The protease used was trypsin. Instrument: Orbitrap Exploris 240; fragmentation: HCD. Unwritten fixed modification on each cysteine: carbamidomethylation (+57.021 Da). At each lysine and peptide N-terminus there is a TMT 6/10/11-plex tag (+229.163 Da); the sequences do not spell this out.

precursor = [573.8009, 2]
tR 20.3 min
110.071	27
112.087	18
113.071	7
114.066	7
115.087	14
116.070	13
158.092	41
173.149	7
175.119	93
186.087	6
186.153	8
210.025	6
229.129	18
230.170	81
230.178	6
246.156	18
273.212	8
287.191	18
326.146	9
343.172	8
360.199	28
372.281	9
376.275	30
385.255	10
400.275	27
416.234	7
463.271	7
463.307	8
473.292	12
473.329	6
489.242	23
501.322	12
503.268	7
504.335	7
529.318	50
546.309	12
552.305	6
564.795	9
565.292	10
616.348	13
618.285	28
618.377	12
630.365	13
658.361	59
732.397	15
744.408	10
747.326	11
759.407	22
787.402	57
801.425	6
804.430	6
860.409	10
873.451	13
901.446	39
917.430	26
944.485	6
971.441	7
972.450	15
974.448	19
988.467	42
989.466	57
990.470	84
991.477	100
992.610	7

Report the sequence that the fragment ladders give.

Precursor neutral mass is 1145.587 Da (m/z 573.8009, charge state 2+).

y ions in order from the C-terminus, measured from water plus a proton (19.018):
y1 175.119: +156.101 = R
y2 246.156: +71.037 = A
y3 360.199: +114.043 = N
y4 489.242: +129.043 = E
y5 618.285: +129.043 = E
y6 747.326: +129.041 = E
y7 860.409: +113.083 = L/I
From the final y ion to the full peptide (MH+): 286.19 = G with the terminal +229.16

b ions read from the N-terminal end; the starting point is a proton (1.007):
b1 287.191: +286.184 = G with the terminal +229.16
b2 400.275: +113.084 = L/I
b3 529.318: +129.043 = E
b4 658.361: +129.043 = E
b5 787.402: +129.041 = E
b6 901.446: +114.044 = N
From the end of the b ladder to the whole peptide (MH+, less water): 227.14 = tentatively A + R, or L/I + N, or Q + V, order unknown

The match is the peptide GLEEENAR. Its calculated mass is 1145.588 Da. Telling L from I takes more than these masses.

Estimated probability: 0.99
Fragment annotation:
imm R-NH3 112.087
y1-NH3 158.092
y1 175.119
internal-NA 186.087
y2-NH3 229.129
whole tag 230.170
y2 246.156
b1 287.191
y3-NH3 343.172
y3 360.199
a2 372.281
b2 400.275
y4 489.242
a3 501.322
b3 529.318
p-H2O++ 564.795
p-NH3++ 565.292
y5 618.285
a4 630.365
b4 658.361
y6 747.326
a5 759.407
b5 787.402
y7 860.409
a6 873.451
b6 901.446